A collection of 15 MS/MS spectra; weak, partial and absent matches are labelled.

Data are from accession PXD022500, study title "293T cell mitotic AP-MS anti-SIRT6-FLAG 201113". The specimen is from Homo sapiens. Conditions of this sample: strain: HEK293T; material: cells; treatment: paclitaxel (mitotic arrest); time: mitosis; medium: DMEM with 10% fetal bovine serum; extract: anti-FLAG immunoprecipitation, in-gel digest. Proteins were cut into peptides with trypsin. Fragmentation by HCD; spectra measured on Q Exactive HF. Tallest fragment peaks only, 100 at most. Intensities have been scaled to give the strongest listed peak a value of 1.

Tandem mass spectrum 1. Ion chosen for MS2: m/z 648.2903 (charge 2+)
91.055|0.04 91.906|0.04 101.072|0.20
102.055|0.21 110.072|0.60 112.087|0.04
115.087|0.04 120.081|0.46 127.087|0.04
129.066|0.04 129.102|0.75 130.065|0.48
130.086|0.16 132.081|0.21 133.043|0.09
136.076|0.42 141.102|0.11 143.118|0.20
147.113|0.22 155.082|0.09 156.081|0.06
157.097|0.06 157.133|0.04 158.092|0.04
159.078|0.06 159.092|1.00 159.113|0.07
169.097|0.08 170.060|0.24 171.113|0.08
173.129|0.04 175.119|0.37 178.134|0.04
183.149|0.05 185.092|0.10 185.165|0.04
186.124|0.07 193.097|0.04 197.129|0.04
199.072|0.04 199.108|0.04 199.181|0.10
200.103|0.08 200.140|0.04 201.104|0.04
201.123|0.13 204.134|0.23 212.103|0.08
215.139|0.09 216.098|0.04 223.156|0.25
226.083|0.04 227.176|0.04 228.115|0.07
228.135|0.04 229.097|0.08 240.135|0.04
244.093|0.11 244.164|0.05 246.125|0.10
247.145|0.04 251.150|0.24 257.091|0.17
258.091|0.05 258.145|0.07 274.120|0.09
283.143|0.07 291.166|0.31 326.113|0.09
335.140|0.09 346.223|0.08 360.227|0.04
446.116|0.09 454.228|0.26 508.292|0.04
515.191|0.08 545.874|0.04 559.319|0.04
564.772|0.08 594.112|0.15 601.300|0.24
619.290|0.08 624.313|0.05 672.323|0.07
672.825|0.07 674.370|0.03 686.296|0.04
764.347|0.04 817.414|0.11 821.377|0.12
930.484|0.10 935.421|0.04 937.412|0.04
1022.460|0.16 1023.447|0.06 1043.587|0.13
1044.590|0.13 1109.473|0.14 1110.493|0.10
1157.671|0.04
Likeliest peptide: WSSNGYFYSGK 0.99
PTMs: none | Measured neutral mass: 1294.566 Da
Peak identities:
Imm-W: 159.09
y1-H2O+: 129.10
Imm-F: 120.08
Imm-Y: 136.08
y3+: 291.17
y4+: 454.23
y5+: 601.30
y2+: 204.13
y1+: 147.11
y9+: 1022.46
y1-NH3+: 130.09
y10+: 1109.47
y7+: 821.38
a2+: 246.13
b2+: 274.12
b5-NH3+: 515.19
y2-H2O+: 186.12
y8+: 935.42
y6+: 764.35

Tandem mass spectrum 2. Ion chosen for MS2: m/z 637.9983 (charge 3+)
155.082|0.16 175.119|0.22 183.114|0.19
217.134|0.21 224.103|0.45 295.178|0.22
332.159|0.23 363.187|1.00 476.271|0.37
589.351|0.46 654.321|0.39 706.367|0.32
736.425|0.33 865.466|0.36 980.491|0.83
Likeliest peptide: GPSVPFSIFDEFLLSEK 0.90
PTMs: none | Measured neutral mass: 1910.973 Da
Peak identities:
y3+: 363.19
y8+: 980.49
y5+: 589.35
b3-H2O+: 224.10
b7-H2O+: 654.32
y4+: 476.27
y7+: 865.47
y6+: 736.43
PFS internal: 332.16
y5++: 295.18
b2+: 155.08

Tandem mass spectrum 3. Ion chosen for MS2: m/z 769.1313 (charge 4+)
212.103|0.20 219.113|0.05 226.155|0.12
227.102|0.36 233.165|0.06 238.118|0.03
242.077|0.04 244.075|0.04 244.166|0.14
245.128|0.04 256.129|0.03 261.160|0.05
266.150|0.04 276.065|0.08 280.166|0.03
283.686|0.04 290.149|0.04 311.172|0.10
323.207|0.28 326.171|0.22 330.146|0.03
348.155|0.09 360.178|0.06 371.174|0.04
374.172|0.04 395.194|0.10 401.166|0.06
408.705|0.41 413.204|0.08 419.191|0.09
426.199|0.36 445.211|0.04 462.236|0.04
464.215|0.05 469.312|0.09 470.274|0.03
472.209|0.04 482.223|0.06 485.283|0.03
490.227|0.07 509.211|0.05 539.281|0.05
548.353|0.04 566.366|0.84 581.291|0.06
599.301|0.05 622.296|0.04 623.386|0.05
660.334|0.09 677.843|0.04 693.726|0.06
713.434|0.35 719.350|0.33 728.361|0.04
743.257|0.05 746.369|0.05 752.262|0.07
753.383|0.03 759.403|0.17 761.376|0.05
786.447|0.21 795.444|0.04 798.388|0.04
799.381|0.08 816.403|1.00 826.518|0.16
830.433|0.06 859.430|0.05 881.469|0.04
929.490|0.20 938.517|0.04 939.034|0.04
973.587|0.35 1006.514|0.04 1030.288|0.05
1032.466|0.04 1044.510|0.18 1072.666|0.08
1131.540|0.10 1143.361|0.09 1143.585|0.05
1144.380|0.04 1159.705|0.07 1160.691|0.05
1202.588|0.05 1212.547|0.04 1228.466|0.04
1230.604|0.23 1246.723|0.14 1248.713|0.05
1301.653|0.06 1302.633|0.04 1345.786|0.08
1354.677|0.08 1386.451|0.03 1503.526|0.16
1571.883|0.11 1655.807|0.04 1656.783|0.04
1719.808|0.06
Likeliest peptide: AEFAAPSTDAPDKGYVVPNVDLPPLC[Carbamidomethyl]SSR 0.90
PTMs: carbamidomethylation on C26 | Measured neutral mass: 3072.496 Da
Peak identities:
y7+: 816.40
y7++: 408.71
PNVD internal: 426.20
y6+: 719.35
DLP internal: 326.17
y8+: 929.49
y9+: 1044.51
VPN internal: 311.17
b4+: 419.19
PDKGYV internal: 660.33
b3+: 348.16
y7-NH3+: 799.38
y12+: 1354.68
b5+: 490.23
y6++: 360.18
b17+: 1719.81
PSTD internal: 401.17
PNVDL internal: 539.28
DKGY internal: 464.22
y10+: 1143.59
y4+: 509.21
a5+: 462.24
y5+: 622.30
y7-H2O+: 798.39
PLC[Carbamidomethyl] internal: 371.17
FAA internal: 290.15
y12++: 677.84
APS internal: 256.13
b3-H2O+: 330.15
APS-H2O internal: 238.12

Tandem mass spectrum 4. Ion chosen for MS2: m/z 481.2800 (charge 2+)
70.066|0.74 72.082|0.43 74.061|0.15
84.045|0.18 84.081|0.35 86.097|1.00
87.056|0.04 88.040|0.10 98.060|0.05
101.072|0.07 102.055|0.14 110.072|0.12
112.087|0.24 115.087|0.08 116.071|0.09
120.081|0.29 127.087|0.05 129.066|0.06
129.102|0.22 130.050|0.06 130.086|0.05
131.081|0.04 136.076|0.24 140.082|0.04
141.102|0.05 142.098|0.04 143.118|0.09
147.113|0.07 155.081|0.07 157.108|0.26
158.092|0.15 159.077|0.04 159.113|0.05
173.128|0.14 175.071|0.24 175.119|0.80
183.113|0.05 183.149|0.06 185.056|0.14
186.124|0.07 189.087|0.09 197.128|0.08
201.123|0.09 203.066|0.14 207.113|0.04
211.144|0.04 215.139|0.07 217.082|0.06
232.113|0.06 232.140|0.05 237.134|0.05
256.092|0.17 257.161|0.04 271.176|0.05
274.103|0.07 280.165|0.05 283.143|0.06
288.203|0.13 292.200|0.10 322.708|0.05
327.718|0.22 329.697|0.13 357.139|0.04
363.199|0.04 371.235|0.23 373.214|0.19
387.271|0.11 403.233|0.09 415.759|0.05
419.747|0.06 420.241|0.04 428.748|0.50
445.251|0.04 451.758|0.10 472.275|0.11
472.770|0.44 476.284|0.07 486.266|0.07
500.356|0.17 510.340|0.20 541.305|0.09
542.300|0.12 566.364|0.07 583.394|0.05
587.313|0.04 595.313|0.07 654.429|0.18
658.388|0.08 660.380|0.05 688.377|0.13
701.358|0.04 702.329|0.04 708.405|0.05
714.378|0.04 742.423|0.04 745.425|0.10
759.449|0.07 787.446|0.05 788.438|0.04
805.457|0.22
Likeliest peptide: RPLSSFVR 0.90
PTMs: none | Measured neutral mass: 960.545 Da
Peak identities:
Imm-L/I: 86.10
y1+: 175.12
Imm-P: 70.07
p-NH3++: 472.77
Imm-V: 72.08
Imm-F: 120.08
y1-H2O+: 157.11
Imm-R-NH3: 112.09
y7+: 805.46
y1-NH3+: 158.09
b6+: 688.38
p-H2O++: 472.28
b5+: 541.31
y7++: 403.23
a7+: 759.45
b7+: 787.45
y6+: 708.41
b2-NH3+: 237.13
a6+: 660.38
y2-NH3+: 257.16

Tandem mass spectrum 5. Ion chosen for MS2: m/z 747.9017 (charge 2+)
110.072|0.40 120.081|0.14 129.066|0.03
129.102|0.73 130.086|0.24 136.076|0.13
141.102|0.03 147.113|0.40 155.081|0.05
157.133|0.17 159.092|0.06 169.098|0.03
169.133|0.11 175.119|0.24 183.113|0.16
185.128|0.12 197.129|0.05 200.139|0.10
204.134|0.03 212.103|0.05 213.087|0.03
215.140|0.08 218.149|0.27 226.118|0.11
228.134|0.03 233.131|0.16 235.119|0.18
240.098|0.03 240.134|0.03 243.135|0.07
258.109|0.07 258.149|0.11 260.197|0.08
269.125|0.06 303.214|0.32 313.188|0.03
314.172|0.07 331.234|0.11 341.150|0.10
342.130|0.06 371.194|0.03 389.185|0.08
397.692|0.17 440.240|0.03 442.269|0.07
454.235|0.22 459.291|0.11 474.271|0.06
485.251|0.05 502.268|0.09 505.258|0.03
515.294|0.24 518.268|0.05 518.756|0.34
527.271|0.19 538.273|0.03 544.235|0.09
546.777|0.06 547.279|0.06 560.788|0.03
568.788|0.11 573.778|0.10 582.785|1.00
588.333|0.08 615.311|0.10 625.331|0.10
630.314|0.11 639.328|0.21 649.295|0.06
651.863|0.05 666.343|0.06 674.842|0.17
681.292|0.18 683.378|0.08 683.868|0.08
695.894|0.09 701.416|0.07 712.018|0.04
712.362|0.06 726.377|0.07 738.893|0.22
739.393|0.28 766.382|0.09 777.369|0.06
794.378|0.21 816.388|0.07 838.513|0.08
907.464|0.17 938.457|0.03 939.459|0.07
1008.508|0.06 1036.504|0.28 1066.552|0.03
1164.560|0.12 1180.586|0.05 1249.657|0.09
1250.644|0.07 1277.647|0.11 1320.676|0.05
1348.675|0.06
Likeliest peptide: EREEHLLEQLAK 0.99
PTMs: none | Measured neutral mass: 1493.789 Da
Peak identities:
b9++: 582.79
y1-H2O+: 129.10
Imm-H: 110.07
y1+: 147.11
b8++: 518.76
p-H2O++ isotope: 739.39
b8+: 1036.50
y2+: 218.15
y1-NH3+: 130.09
b7++: 454.24
p-H2O++: 738.89
b10++: 639.33
b6+: 794.38
b5+: 681.29
b11++: 674.84
b7+: 907.46
LA-CO internal: 157.13
b6++: 397.69
LA internal: 185.13
b9+: 1164.56
y4+: 459.29
b10+: 1277.65
y3+: 331.23
b9-H2O++: 573.78
y2-H2O+: 200.14
a10+: 1249.66
a6+: 766.38
b4+: 544.24
LE-CO internal: 215.14
y11++: 683.38
y5+: 588.33
y4-NH3+: 442.27
EQ internal: 258.11
y6+: 701.42
LE internal: 243.14
b11+: 1348.68
b2-NH3+: 269.13
a8+: 1008.51
LEQ internal: 371.19
EQ-H2O internal: 240.10
QLA internal: 313.19

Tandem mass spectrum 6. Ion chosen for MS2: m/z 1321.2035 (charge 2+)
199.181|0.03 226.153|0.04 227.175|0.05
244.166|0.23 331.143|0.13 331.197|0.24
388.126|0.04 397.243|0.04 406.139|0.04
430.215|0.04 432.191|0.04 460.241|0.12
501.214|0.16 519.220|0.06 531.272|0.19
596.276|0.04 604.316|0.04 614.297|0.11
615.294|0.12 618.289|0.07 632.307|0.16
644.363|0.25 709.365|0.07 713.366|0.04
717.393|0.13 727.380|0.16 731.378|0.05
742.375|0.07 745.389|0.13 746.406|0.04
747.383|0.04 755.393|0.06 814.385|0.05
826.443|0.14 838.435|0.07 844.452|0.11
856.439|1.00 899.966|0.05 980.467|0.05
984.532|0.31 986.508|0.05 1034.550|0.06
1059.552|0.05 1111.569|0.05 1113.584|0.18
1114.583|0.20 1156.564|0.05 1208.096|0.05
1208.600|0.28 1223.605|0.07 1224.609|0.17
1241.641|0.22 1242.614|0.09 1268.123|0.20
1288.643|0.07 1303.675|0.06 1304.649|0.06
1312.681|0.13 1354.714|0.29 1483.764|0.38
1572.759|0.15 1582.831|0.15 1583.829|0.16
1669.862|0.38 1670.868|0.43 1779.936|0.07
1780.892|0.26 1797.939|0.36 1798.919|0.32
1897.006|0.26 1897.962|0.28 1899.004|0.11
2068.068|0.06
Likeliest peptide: LLSTC[Carbamidomethyl]GLVQSVELQEKPDLAESPK 0.90
PTMs: carbamidomethylation on C5 | Measured neutral mass: 2640.392 Da
Peak identities:
y8+: 856.44
y15+ isotope: 1670.87
y13+: 1483.76
y15+: 1669.86
y16+: 1797.94
y9+: 984.53
y12+: 1354.71
y16-NH3+: 1780.89
y17+: 1897.01
y6+: 644.36
y3+: 331.20
y2+: 244.17
y11+: 1241.64
y10+ isotope: 1114.58
y5+: 531.27
y10+: 1113.58
y11-NH3+: 1224.61
b7-H2O+: 727.38
y14+ isotope: 1583.83
b6+: 632.31
y14+: 1582.83
b8-H2O+: 826.44
b7+: 745.39
a7+: 717.39
p-NH3++: 1312.68
C[Carbamidomethyl]GL internal: 331.14
y4+: 460.24
b6-H2O+: 614.30
b8+: 844.45
y16-H2O+: 1779.94
y8-H2O+: 838.44
y13++: 742.38
y11-H2O+: 1223.61
y22++: 1208.10
b2+: 227.18
b10+: 1059.55
a6+: 604.32
y2-H2O+: 226.15
b4-H2O+: 397.24
STC[Carbamidomethyl]G internal: 406.14
TC[Carbamidomethyl]GL internal: 432.19
a2+: 199.18

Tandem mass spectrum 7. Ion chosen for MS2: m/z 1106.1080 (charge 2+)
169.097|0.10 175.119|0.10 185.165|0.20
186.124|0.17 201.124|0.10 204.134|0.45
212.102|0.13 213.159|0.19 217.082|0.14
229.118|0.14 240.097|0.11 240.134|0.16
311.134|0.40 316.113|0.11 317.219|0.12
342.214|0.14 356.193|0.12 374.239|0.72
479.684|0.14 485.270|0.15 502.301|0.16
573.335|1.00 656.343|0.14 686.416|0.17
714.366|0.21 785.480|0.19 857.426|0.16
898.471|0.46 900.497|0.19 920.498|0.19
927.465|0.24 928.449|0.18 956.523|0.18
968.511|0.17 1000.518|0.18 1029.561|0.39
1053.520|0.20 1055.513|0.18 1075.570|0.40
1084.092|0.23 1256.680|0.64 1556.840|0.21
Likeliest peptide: not identified
Measured neutral mass: 2210.201 Da

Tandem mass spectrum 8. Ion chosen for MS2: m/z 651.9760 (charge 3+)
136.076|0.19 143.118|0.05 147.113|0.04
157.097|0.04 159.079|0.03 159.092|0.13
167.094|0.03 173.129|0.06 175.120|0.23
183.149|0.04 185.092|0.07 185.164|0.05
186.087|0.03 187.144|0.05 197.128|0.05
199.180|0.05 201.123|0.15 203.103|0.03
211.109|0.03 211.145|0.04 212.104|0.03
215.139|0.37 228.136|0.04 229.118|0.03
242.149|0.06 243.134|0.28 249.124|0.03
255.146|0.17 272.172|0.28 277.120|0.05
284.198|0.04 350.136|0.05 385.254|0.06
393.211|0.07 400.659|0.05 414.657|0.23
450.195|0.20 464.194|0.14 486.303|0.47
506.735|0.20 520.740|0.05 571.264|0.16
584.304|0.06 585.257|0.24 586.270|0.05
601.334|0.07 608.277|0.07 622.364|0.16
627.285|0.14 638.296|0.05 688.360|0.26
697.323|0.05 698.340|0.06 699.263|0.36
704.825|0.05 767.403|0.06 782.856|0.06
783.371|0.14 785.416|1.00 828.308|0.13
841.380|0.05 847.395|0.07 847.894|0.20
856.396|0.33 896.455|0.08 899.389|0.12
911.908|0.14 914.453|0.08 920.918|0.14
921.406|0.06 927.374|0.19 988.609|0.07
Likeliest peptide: unknown
Measured neutral mass: 1952.906 Da

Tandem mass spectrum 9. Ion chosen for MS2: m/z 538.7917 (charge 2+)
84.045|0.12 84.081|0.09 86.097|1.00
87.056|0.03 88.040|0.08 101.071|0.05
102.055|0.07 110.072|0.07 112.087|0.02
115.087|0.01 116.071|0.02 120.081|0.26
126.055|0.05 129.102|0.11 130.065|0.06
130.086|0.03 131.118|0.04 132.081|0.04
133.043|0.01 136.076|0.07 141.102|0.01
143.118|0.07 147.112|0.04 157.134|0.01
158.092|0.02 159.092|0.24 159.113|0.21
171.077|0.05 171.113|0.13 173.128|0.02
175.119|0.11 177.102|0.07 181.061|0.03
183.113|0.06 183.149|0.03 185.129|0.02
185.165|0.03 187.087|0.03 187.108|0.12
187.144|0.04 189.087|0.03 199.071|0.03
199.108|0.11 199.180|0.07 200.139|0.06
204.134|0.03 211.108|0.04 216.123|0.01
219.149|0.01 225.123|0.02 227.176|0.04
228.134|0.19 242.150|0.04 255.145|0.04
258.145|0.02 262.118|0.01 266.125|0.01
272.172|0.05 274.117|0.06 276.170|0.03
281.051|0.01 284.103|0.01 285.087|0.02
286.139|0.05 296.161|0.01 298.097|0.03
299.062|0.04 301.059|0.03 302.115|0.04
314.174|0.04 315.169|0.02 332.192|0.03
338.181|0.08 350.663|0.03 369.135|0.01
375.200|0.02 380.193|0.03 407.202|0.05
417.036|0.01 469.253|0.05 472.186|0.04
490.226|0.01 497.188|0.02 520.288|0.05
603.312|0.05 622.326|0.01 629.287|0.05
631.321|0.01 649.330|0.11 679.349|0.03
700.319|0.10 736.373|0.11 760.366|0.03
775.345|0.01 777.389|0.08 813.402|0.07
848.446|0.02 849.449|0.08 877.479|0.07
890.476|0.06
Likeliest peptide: SVLQETFPR 0.85 or anything else 0.15
PTMs: none | Measured neutral mass: 1075.569 Da
Peak identities:
Imm-L/I: 86.10
Imm-F: 120.08
a2+: 159.11
Imm-E-H2O: 84.05
b2+: 187.11
y1+: 175.12
y5+: 649.33
y6+: 777.39
Imm-E: 102.06
y7+: 890.48
y2+: 272.17
Imm-Q: 101.07
y4+: 520.29
y2-NH3+: 255.15
y6-H2O++: 380.19
y6-NH3+: 760.37
y1-NH3+: 158.09
Imm-R-NH3: 112.09
y5-H2O+: 631.32

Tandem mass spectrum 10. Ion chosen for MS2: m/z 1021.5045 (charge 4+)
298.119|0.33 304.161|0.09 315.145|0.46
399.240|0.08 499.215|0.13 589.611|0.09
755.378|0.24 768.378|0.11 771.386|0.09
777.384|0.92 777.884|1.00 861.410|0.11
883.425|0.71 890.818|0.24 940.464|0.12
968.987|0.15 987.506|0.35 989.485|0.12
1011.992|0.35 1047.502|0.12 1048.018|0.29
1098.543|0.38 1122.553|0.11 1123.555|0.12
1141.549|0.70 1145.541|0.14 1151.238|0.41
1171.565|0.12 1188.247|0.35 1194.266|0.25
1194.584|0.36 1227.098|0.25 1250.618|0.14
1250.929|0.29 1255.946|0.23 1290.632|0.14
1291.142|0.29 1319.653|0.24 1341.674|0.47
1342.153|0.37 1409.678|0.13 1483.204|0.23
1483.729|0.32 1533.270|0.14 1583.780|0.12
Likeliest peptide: not identified
Measured neutral mass: 4081.989 Da

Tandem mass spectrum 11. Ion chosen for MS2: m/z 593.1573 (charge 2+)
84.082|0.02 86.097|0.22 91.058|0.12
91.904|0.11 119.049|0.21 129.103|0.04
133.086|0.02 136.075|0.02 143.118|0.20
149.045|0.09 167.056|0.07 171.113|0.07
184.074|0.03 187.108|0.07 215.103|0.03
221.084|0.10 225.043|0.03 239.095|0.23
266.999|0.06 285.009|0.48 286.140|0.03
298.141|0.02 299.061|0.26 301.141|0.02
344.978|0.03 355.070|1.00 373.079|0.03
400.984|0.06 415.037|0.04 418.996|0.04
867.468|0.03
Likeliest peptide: no confident match
Measured neutral mass: 1184.300 Da

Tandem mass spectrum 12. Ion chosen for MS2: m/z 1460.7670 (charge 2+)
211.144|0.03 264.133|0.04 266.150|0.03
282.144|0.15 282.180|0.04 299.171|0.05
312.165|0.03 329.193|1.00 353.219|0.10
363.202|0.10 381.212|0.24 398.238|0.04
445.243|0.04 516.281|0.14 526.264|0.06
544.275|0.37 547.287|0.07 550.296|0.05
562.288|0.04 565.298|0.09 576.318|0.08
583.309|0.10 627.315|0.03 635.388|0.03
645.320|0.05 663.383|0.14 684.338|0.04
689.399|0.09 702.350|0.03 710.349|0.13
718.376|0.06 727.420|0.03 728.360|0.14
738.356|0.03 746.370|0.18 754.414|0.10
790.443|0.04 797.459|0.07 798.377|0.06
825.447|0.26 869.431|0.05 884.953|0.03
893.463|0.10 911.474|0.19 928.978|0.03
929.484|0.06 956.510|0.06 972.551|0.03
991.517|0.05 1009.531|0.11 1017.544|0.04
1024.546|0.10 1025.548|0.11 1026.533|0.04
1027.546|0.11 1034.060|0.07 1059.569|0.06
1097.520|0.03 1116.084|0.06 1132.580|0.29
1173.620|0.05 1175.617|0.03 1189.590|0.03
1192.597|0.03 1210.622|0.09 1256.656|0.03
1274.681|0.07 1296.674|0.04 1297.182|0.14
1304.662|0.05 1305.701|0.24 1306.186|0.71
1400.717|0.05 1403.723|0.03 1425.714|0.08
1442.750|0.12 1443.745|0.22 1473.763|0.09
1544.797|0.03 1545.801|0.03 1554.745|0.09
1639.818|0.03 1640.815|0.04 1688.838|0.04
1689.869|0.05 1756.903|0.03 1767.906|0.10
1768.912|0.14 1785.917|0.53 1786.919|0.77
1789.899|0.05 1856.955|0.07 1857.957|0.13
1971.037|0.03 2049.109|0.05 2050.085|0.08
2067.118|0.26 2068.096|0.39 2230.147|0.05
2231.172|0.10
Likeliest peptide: unknown
Measured neutral mass: 2919.519 Da

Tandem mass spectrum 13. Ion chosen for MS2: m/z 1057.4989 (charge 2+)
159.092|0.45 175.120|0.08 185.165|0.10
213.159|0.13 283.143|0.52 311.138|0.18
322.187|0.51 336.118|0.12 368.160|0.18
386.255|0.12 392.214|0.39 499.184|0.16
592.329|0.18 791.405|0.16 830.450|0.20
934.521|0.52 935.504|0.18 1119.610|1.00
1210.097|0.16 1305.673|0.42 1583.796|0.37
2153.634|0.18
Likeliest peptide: unknown
Measured neutral mass: 2112.983 Da

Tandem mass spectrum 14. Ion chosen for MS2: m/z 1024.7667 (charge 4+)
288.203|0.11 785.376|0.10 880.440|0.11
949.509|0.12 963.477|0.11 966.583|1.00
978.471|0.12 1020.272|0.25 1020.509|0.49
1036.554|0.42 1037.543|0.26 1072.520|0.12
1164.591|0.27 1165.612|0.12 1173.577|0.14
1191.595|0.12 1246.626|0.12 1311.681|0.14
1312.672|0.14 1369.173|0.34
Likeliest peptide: not identified
Measured neutral mass: 4095.038 Da

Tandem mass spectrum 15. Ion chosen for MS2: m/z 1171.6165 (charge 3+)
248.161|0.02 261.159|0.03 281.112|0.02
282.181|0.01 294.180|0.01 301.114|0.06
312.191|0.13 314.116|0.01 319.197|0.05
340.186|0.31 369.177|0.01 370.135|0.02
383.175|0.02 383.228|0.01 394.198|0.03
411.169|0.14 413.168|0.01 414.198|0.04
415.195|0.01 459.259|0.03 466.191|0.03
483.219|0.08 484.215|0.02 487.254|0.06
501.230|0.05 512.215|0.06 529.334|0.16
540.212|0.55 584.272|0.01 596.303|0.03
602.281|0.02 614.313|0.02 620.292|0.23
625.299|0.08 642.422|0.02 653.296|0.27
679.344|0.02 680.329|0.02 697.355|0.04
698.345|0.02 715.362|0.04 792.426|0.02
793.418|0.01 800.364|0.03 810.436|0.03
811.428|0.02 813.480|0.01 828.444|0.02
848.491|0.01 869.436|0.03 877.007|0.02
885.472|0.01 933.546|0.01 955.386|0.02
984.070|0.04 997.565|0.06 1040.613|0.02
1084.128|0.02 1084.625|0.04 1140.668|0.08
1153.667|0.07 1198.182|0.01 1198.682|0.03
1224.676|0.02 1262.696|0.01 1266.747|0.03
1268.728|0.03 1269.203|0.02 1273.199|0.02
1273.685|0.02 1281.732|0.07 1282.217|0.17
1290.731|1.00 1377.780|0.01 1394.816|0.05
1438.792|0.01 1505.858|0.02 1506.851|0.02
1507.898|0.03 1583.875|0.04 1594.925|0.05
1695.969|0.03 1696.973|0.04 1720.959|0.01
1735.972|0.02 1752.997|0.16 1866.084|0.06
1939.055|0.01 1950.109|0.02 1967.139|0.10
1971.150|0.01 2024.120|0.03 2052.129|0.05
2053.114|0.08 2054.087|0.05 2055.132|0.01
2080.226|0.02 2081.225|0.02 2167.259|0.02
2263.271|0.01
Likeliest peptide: not identified
Measured neutral mass: 3511.828 Da